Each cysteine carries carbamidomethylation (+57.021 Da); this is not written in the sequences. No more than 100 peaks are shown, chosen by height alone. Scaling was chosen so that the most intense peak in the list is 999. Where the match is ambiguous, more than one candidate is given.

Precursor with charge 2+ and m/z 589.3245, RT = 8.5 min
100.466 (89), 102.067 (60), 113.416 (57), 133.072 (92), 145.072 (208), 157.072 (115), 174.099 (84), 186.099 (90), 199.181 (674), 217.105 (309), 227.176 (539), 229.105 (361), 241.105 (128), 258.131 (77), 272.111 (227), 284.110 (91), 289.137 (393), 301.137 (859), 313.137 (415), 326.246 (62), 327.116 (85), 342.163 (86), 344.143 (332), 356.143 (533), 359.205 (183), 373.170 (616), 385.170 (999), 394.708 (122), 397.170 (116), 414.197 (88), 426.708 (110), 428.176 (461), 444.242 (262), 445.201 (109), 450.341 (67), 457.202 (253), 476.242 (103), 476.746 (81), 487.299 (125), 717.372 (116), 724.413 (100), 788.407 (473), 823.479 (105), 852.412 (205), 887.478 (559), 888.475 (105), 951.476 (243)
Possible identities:
1. LIVAM[+15.9949]M[+15.9949]KPSR: 90%
Elemental formula: C50H92N14O14S2
Intensity explained: 34%
Bond coverage: 4 of 9
Organism: Mus musculus
Order not shown by the fragments: A4-M6, P8-R10
Peak identities:
a2 199.181
b2 227.176
b3 326.246
y3 359.205
y7-64(2+) 394.708
y7(2+) 426.708
y8-64(2+) 444.242
y8(2+) 476.242
y8(2+)+i 476.746
y4 487.299
y6-64 717.372
y7-64 788.407
y7 852.412
y8-64 887.478
y8-64+i 888.475
y8 951.476

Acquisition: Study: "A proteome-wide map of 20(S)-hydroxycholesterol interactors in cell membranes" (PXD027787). The sample analysed here came from Mus musculus. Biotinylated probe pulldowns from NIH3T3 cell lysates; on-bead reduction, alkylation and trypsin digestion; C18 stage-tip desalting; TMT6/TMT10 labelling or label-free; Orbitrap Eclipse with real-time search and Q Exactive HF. The sample: strain: NIH3T3; material: cell lysate; extract: biotinylated 20(S)-hydroxycholesterol probe pulldown. Enzyme: trypsin. Fragmentation = HCD.